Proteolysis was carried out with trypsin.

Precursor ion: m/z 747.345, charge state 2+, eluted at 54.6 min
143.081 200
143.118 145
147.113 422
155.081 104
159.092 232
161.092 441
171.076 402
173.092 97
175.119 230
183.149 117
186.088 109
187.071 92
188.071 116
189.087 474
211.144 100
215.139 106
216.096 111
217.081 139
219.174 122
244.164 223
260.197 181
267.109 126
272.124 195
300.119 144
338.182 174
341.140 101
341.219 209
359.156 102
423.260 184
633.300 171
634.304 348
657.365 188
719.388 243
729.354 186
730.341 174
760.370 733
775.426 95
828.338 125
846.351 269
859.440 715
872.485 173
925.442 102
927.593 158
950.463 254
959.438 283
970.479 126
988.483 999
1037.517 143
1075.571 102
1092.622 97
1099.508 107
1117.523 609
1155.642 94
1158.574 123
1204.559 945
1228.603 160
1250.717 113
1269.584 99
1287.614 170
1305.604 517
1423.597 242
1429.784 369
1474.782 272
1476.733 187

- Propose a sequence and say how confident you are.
  TSTSEEVCSFYLK, very strong

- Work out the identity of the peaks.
  - 147.113: y1
- 161.092: a2
- 171.076: b2-H2O
- 189.087: b2
- 217.081: internal SE
- 260.197: y2
- 272.124: b3-H2O
- 359.156: b4-H2O
- 423.260: y3
- 657.365: y5
- 760.370: y6
- 859.440: y7
- 970.479: y8-H2O
- 988.483: y8
- 1099.508: y9-H2O
- 1117.523: y9
- 1204.559: y10
- 1305.604: y11

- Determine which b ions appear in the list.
  b2.